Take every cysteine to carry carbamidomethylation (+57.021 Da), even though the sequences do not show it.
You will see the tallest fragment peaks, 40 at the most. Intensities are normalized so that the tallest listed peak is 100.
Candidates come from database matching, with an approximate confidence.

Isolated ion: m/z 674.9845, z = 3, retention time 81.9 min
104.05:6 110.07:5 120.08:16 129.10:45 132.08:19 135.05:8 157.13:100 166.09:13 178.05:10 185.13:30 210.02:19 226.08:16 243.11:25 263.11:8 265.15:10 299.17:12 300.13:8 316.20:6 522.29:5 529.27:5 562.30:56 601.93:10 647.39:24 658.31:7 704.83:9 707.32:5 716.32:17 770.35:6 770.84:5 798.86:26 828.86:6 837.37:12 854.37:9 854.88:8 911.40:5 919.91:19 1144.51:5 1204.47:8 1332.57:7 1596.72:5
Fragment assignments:
mz,ion
104.05,immonium M
120.08,immonium F
157.13,a(2)
166.09,y(1)
185.13,b(2)
243.11,internal-NQ
265.15,y(2)
299.17,b(3)
300.13,internal-NQG
522.29,y(4)
529.27,internal-RDEK
704.83,y(11)++
770.35,y(12)++
798.86,y(13)++
911.40,y(15)-NH3++
919.91,y(15)++
1596.72,y(13)
Peptide: AINQGMDEELERDEKVF
Certainty: 99%
Other candidates: none in contention
Calculated mass: 2021.9364 Da
Mass error: -2.3 ppm
Intensity explained: 49%
Backbone bonds with an ion: 8 of 16
From protein: Pyruvate dehydrogenase E1 component subunit beta, mitochondrial (PDHB, P11177)
Organism: Homo sapiens
Measured neutral mass: 2021.932 Da
Cleavage: one end was not made by the enzyme
Order not fixed by the main ion series: A1-I2, D7-D13, E14-K15

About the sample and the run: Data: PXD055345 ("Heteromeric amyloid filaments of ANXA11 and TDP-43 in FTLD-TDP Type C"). The sample material stems from Homo sapiens. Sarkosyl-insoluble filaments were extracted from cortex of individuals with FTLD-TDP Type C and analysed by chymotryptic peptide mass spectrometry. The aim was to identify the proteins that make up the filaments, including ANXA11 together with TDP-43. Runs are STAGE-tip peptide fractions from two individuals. Recorded for this sample: material: prefrontal cortex, sarkosyl-insoluble filament extract; clinical group: FTLD-TDP type C; extract: sarkosyl-insoluble, chymotrypsin digest; fraction: 1. Proteolytic enzyme: chymotrypsin. For these measurements the instrument was Q Exactive Plus and fragmentation was done by HCD.